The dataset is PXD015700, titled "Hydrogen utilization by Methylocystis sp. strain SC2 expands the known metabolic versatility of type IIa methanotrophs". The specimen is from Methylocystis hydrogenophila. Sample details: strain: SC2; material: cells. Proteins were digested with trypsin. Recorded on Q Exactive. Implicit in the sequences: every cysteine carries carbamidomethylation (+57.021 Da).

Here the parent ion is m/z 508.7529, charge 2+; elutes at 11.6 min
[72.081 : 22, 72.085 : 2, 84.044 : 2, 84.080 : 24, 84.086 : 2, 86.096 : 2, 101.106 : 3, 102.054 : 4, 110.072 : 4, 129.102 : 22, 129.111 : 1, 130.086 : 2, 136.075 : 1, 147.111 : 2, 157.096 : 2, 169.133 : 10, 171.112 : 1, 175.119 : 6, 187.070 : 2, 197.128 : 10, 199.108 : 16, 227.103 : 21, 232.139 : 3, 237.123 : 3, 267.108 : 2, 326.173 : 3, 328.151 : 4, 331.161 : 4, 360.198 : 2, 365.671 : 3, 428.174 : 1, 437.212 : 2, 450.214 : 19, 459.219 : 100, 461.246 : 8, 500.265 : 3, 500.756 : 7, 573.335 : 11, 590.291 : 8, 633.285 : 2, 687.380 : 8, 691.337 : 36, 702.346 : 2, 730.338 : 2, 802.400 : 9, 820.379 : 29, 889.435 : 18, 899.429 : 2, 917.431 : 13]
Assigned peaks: 72.08 [immonium V]; 84.04 [immonium E-H2O]; 102.05 [immonium E]; 169.13 [a2+]; 175.12 [y1+]; 197.13 [b2+]; 199.11 [internal-PE-CO]; 227.10 [internal-PE]; 232.14 [y2+]; 326.17 [b3+]; 328.15 [internal-PET]; 360.20 [y3+]; 450.21 [y8-H2O++]; 459.22 [y8++]; 461.25 [y4+]; 590.29 [y5+]; 691.34 [y6+]; 820.38 [y7+]; 899.43 [y8-H2O+]; 917.43 [y8+]
Candidates, best first:
1. VPETETQGR (0.99)
PTMs: none; Elemental formula: C41H69N13O17; Calculated mass: 1015.4934 Da; Error: -2.2 ppm; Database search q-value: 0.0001; From protein: Peptide chain release factor 1 (prfA, A0A9W6GRC6); Protein positions: 186-194; Precursor neutral mass: 1015.491 Da
Another precursor seems to contribute: KSDNPSITR [z=2] - 331.16 [b3+]; 573.34 [y5+]; 687.38 [y6+]; 802.40 [y7+]; 889.44 [y8+]